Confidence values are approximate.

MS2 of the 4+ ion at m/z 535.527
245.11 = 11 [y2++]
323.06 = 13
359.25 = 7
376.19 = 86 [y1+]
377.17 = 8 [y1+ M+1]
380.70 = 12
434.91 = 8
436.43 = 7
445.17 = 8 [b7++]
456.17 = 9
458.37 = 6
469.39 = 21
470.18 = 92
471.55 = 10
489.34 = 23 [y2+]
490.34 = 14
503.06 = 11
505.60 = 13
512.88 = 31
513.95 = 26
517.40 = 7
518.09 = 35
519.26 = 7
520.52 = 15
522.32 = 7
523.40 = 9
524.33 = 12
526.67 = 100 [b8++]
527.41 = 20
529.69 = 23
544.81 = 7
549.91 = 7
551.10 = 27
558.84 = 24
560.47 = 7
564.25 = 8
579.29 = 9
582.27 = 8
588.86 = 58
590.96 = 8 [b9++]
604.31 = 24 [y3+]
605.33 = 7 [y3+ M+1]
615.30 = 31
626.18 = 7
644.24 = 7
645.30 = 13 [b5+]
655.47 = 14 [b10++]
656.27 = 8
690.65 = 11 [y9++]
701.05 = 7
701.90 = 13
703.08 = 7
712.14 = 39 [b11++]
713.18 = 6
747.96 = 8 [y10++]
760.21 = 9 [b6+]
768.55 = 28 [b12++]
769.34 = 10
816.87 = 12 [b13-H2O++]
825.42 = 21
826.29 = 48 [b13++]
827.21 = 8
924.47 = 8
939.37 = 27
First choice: M[Oxidation]QQQLDEYQELLDIK[TMT6plex] 99%
Modifications: oxidation on M1 and a TMT 6/10/11-plex tag on K15; Formula: C90[13C]4H152N21[15N]O32S; Calculated mass: 2138.0768 Da; Bonds covered: 10 of 14; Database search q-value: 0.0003; From protein: Prelamin-A/C (LMNA, P02545); Taxon: Homo sapiens

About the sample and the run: The material is from Homo sapiens. The peptides come from proteins digested with trypsin. The fragmentation method was CID, and the measurements were made on Orbitrap Fusion. Fragment m/z values are accurate only to about 0.5.